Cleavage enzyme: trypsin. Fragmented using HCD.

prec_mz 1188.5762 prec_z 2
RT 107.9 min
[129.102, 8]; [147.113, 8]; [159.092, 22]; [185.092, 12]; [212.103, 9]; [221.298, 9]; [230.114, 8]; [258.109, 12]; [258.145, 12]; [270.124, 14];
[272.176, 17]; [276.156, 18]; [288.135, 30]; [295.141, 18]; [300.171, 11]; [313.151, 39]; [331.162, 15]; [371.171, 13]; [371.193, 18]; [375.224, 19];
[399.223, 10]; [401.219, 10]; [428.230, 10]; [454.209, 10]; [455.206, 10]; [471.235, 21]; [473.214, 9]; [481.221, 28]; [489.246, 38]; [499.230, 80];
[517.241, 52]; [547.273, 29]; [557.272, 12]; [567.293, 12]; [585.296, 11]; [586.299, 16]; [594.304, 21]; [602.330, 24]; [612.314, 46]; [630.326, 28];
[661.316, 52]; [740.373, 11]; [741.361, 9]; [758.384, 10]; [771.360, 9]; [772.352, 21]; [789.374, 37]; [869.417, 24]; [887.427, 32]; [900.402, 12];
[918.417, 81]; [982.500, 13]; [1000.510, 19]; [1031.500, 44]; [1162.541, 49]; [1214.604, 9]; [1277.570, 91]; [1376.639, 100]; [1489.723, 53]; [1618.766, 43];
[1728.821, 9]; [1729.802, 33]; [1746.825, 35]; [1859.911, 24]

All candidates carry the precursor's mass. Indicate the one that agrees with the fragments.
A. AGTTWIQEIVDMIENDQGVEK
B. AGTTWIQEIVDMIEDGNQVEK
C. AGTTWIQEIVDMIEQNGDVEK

Candidate C. b and y ions that find a matching peak: 21 for A, 21 for B and 23 for C.

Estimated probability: 0.99
Explained peaks:
ion	m/z
y1-H2O	129.102
y1	147.113
imm(W)	159.092
b3-H2O	212.103
b3	230.114
internal QE	258.109
y2-H2O	258.145
internal TW-H2O	270.124
internal WI-CO	272.176
y2	276.156
internal TW	288.135
internal WI	300.171
b4-H2O	313.151
b4	331.162
internal IQE	371.193
y3	375.224
internal TWI	401.219
internal WIQ	428.230
a5	489.246
b5-H2O	499.230
b5	517.241
y5	547.273
internal WIQE	557.272
a6	602.330
b6-H2O	612.314
b6	630.326
y6	661.316
b7-H2O	740.373
b7-NH3	741.361
b7	758.384
y7-H2O	771.360
y7-NH3	772.352
y7	789.374
b8-H2O	869.417
b8	887.427
y8-H2O	900.402
y8	918.417
b9-H2O	982.500
b9	1000.510
y9	1031.500
y10	1162.541
b11	1214.604
y11	1277.570
y12	1376.639
y13	1489.723
y14	1618.766
y15-H2O	1728.821
y15-NH3	1729.802
y15	1746.825
y16	1859.911